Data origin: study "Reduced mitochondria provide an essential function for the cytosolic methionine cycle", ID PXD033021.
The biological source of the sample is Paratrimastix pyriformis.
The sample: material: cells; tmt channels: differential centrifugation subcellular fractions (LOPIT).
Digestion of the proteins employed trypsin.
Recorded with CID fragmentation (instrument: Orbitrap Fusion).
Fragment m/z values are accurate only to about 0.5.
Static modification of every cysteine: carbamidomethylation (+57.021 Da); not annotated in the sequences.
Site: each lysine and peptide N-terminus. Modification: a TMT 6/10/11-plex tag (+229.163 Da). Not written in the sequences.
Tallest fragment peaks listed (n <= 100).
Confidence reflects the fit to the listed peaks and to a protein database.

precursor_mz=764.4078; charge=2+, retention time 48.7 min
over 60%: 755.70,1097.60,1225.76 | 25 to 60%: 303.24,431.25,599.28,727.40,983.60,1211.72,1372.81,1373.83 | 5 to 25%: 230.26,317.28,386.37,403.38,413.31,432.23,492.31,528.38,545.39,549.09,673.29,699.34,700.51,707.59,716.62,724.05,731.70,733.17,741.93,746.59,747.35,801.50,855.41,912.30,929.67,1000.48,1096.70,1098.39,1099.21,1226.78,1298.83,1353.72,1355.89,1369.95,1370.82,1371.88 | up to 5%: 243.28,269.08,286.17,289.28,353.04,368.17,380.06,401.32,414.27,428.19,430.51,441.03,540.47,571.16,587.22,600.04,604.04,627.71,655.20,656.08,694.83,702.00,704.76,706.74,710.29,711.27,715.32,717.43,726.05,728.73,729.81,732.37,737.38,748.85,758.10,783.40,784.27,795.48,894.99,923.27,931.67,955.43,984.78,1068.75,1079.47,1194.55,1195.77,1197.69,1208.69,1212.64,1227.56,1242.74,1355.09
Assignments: p-H2O++ at 755.70, y(9) at 1097.60, b(9) at 1225.76, b(2) at 431.25, b(4) at 599.28, b(5) at 727.40, y(2) at 303.24, b(7) at 983.60, y(10) at 1211.72, y(7) at 929.67, b(8) at 1096.70, y(6) at 801.50, b(6) at 855.41, b(10) at 1353.72, a(2) at 403.38, y(3) at 432.23, b(1) at 317.28, y(4) at 545.39, y(5) at 673.29, b(3) at 528.38, y(8) at 1000.48, b(2)-H2O at 413.31, b(9) iso1 at 1226.78, a(9) at 1197.69, a(1) at 289.28, y(10) iso1 at 1212.64, y(6)-H2O at 783.40, y(2)-NH3 at 286.17, b(7) iso1 at 984.78, b(9)-NH3 at 1208.69
Possible identities:
1. SNPAQQQLEQR, secure, 99%
Modifications: only the fixed ones
Calculated monoisotopic mass: 1526.8004 Da
Mass error: +0.4 ppm
Protein: Proteasome-associated protein ECM29 (PAPYR_4887, A0ABQ8UJV9)
Measured neutral mass: 1526.801 Da
Stretches of unproven order: none